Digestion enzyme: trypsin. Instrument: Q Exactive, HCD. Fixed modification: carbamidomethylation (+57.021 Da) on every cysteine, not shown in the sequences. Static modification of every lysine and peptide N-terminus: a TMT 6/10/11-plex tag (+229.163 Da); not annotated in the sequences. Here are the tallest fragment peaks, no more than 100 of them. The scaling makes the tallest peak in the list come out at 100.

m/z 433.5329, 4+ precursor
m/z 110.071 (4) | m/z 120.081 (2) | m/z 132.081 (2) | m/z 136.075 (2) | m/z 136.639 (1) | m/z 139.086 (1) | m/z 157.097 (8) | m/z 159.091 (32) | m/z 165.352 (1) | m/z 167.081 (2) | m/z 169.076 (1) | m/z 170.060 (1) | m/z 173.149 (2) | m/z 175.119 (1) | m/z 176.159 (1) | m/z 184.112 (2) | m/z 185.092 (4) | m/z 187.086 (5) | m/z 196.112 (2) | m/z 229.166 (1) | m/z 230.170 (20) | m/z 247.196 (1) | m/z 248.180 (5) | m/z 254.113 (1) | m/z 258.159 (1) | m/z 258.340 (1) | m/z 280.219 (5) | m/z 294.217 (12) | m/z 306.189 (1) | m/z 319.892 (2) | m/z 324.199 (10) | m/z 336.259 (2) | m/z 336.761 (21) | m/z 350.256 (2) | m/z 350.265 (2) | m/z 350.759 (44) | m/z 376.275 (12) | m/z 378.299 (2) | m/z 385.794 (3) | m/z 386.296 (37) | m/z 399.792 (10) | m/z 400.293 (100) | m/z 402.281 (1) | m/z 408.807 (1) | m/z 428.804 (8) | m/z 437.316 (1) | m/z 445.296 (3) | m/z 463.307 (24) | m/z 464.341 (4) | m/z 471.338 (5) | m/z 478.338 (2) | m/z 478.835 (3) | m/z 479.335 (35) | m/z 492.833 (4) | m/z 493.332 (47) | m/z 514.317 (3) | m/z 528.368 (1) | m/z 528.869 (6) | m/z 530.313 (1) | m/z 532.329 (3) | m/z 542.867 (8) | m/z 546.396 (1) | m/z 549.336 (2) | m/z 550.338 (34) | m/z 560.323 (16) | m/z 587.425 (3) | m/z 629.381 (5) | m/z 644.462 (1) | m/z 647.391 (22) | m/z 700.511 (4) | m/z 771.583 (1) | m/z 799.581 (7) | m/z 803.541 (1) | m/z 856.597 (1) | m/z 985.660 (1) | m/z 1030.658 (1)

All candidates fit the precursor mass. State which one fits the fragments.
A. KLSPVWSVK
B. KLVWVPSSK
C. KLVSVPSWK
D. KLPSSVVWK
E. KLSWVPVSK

Answer: B
Matched b and y ions by option: 5 for A, 14 for B, 7 for C, 5 for D and 6 for E.

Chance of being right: 99%
Labelled peaks: 376.275 [y1]; 463.307 [y2]; 550.338 [y3]; 647.391 [y4]; 324.199 [y4++]; 587.425 [b1]; 294.217 [b1++]; 700.511 [b2]; 350.759 [b2++]; 799.581 [b3]; 400.293 [b3++]; 985.660 [b4]; 493.332 [b4++]; 542.867 [b5++]; 445.296 [y2-H2O]; 532.329 [y3-H2O]; 629.381 [y4-H2O]; 771.583 [a3]; 157.097 [int. PS-CO]; 167.081 [int. PS-H2O]; 185.092 [int. PS]; 159.091 [imm. W]; 230.170 [tag ion]